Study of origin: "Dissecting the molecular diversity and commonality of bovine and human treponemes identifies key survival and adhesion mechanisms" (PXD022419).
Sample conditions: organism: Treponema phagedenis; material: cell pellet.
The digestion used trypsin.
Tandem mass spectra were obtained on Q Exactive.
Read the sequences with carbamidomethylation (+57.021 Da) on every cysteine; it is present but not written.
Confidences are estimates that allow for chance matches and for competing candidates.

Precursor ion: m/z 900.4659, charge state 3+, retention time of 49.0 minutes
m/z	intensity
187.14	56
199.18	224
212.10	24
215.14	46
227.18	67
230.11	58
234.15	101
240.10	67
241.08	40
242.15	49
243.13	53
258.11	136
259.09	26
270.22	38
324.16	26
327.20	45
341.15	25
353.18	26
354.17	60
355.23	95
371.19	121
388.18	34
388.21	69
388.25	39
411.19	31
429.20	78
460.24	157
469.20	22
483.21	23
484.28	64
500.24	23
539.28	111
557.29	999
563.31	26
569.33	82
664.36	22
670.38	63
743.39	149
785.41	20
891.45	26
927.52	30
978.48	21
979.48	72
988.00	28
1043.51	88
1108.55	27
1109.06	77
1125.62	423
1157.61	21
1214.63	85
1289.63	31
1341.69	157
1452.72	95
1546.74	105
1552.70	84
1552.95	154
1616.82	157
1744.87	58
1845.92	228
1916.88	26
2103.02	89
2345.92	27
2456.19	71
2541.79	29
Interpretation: LIQELEQTQFQSEPTKELPPESK [99%]
Chemical formula: C119H191N29O42
Share of listed intensity explained: 72%
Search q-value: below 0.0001
Source protein: Uncharacterized protein (TPHV1_510029, A0A0B7GZA2)
Location: 168-190
Order taken from the database: E6-Q7, F10-Q11, S12-E13, P14-T15, K16-E17, P20-E21, S22-K23
Peak assignments: 234.15 (y2); 460.24 (y4); 557.29 (y5); 670.38 (y6); 927.52 (y8); 1125.62 (y10); 563.31 (y10++); 1341.69 (y12); 1616.82 (y14); 1744.87 (y15); 1845.92 (y16); 2103.02 (y18); 227.18 (b2); 355.23 (b3); 484.28 (b4); 539.28 (y5-H2O); 1452.72 (y13-NH3); 978.48 (y17-H2O++); 2456.19 (y21-NH3); 199.18 (a2); 212.10 (internal-QT-H2O); 215.14 (internal-EL-CO); 230.11 (internal-QT); 240.10 (internal-QE-H2O); 242.15 (internal-IQ); 243.13 (internal-EL); 258.11 (internal-QE); 324.16 (internal-PPE); 327.20 (internal-PTK); 353.18 (internal-IQE-H2O); 371.19 (internal-IQE); 411.19 (internal-PPES); 500.24 (internal-QELE); 569.33 (internal-PTKEL)